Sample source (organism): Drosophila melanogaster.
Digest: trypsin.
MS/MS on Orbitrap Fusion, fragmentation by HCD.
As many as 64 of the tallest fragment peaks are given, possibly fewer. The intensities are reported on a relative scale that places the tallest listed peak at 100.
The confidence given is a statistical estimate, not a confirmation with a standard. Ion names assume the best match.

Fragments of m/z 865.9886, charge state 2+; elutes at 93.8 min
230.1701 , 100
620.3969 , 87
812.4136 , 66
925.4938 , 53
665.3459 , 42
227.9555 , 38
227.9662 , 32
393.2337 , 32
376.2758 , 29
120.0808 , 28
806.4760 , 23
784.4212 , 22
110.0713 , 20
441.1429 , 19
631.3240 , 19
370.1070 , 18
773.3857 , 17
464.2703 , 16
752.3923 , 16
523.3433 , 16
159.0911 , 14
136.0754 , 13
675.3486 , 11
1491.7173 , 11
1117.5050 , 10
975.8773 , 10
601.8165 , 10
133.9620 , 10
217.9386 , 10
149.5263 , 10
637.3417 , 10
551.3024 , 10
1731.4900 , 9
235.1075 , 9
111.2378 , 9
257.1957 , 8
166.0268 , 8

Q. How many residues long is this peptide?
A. 10 residues long.

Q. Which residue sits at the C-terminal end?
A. That is lysine (K).

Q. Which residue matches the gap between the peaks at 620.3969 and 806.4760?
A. The residue mass of tryptophan (W) is 186.0793, which matches the gap of 186.0791.

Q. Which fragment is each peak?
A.
y1: 376.2758
y2: 523.3433
y3: 620.3969
y4: 806.4760
b1: 393.2337
b2: 464.2703
b3: 551.3024
b4: 665.3459
b5: 812.4136
b6: 925.4938
a5: 784.4212
imm. F: 120.0808
imm. Y: 136.0754
imm. W: 159.0911
intact tag: 230.1701

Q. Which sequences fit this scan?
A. (tmt)-YASNFLWPFK(tmt) [high, 99%]

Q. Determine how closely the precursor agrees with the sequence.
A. Error +1.7 ppm vs. calculated m/z 865.9872.

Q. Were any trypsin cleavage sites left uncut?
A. Count: 0.

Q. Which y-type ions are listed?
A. y1, y2, y3 and y4.